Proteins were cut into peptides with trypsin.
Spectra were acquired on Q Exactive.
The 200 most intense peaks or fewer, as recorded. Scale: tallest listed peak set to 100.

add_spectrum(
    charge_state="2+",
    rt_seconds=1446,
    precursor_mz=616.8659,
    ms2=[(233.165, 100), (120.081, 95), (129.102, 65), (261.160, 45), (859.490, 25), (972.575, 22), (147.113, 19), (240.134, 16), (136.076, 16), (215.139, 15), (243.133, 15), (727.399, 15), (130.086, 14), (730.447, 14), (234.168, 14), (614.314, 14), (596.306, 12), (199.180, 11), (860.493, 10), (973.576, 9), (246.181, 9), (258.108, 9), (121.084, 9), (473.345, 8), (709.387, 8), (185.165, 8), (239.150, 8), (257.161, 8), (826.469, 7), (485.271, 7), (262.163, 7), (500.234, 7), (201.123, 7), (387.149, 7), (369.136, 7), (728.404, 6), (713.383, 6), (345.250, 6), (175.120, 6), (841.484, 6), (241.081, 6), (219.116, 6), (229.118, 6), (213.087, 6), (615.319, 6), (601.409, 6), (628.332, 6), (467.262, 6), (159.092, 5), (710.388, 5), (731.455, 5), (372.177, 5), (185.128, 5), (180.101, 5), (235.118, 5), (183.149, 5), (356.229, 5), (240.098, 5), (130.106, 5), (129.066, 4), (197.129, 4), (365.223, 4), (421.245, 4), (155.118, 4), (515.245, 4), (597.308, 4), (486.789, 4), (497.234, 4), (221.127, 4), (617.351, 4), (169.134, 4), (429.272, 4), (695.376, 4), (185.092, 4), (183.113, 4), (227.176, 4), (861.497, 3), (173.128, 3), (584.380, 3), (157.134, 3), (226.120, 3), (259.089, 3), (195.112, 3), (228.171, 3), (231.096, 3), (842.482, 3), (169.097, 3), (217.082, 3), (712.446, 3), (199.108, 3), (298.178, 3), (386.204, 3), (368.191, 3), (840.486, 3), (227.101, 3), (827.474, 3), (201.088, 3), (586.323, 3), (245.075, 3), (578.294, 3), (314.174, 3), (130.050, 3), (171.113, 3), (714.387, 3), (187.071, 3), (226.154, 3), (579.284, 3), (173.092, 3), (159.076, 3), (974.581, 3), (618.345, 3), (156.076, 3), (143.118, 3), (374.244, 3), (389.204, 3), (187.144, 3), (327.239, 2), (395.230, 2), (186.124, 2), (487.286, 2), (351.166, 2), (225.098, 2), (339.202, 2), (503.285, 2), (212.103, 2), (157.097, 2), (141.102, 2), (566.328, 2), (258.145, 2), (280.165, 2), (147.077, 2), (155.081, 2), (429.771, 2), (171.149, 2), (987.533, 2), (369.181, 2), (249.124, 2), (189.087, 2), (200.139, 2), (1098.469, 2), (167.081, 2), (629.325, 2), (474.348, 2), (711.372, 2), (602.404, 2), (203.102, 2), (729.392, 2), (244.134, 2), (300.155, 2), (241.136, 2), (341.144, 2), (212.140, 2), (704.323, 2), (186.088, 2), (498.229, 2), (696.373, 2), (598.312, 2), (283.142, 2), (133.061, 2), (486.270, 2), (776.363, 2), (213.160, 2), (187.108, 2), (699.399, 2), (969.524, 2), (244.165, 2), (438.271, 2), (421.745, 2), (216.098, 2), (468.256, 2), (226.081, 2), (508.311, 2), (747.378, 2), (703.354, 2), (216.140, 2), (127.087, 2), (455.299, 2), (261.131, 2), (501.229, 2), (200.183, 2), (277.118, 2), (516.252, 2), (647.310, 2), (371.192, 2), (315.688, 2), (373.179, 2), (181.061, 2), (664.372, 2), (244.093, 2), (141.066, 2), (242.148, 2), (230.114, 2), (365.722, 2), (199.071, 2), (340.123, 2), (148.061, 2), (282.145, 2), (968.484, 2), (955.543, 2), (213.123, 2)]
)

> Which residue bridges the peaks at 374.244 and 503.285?
The match is glutamate (E): gap 129.041, residue mass 129.043.

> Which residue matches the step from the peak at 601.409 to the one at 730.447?
They sit 129.038 apart, and that matches glutamate (E) (residue mass 129.043).

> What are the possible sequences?
FLIEEQKVVK, probability 99%

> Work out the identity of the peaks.
120.081 [immonium F], 121.084 [immonium F iso1], 129.102 [y1-H2O], 130.086 [y1-NH3], 130.106 [y1-H2O iso1], 147.113 [y1], 199.180 [internal LI-CO], 200.183 [internal LI-CO iso1], 215.139 [internal IE-CO], 216.140 [internal IE-CO iso1], 227.176 [internal LI], 228.171 [y2-H2O], 230.114 [internal EQ-CO], 233.165 [a2], 234.168 [a2 iso1], 240.098 [internal EQ-H2O], 243.133 [internal IE], 246.181 [y2], 257.161 [internal QK], 258.108 [internal EQ], 261.160 [b2], 262.163 [b2 iso1], 327.239 [y3-H2O], 345.250 [y3], 356.229 [b3-H2O], 368.191 [internal EQK-H2O], 372.177 [internal IEE], 373.179 [internal IEE iso1], 374.244 [b3], 386.204 [internal EQK], 387.149 [internal EEQ], 421.245 [y7-H2O 2+], 421.745 [y7-H2O 2+ iso1], 455.299 [internal QKVV], 473.345 [y4], 474.348 [y4 iso1], 485.271 [b4-H2O], 486.270 [b4-H2O iso1], 486.789 [y8 2+], 487.286 [y8 2+ iso1], 500.234 [internal IEEQ], 503.285 [b4], 515.245 [internal EEQK], 516.252 [internal EEQK iso1], 584.380 [y5-NH3], 601.409 [y5], 614.314 [b5-H2O], 615.319 [b5-H2O iso1], 730.447 [y6], 731.455 [y6 iso1], 841.484 [y7-H2O], 842.482 [y7-H2O iso1], 859.490 [y7], 860.493 [y7 iso1], 861.497 [y7 iso2], 955.543 [y8-NH3], 972.575 [y8], 973.576 [y8 iso1], 974.581 [y8 iso2]

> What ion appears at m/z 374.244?
That's b3 at m/z 374.244, in other words the first 3 residues (FLI), charge 1+.

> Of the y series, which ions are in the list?
y1, y2, y3, y4, y5, y6, y7 and y8.